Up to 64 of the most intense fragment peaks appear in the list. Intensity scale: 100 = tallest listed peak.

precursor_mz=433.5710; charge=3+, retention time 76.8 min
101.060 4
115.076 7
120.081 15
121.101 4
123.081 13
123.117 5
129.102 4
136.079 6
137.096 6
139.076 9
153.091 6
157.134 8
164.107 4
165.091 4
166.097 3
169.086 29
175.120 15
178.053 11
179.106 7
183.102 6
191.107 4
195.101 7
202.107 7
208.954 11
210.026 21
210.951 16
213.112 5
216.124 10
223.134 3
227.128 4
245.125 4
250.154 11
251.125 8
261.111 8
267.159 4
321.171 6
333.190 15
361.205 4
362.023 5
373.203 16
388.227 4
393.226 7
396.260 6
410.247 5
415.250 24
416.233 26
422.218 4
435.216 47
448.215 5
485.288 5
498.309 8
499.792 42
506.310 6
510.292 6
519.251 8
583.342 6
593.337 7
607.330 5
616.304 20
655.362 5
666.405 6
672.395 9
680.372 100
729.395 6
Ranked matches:
1. NWLRLPADASR, very high, 99%
Mods: none
Molecular formula: C57H91N19O16
Mass error: +1.6 ppm
Intensity explained: 18%
Bond coverage: 7 of 10
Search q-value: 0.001
Neutral mass: 1297.691 Da
Order not fixed by the main ion series: N1-W2, L3-R4, A9-S10
Matched peaks: {"y1": 175.120, "y3": 333.190, "y4": 448.215, "y5": 519.251, "y6": 616.304, "y7": 729.395, "y9^2": 499.792, "y2-NH3": 245.125, "y5-H2O^2": 251.125}

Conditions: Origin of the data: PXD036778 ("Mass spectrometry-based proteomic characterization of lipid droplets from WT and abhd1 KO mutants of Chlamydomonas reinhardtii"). Taxon: Chlamydomonas reinhardtii. Lipid droplets isolated by sucrose gradient flotation from French-press lysed N-starved cells, detergent and salt washed, trypsin digested, nanoLC-MS/MS on Q Exactive HF, label-free. Recorded for this sample: material: isolated lipid droplets; treatment: nitrogen starvation; genotype: abhd1-1 knockout. The protein sample was treated with trypsin for digestion. These spectra were measured on Q Exactive HF.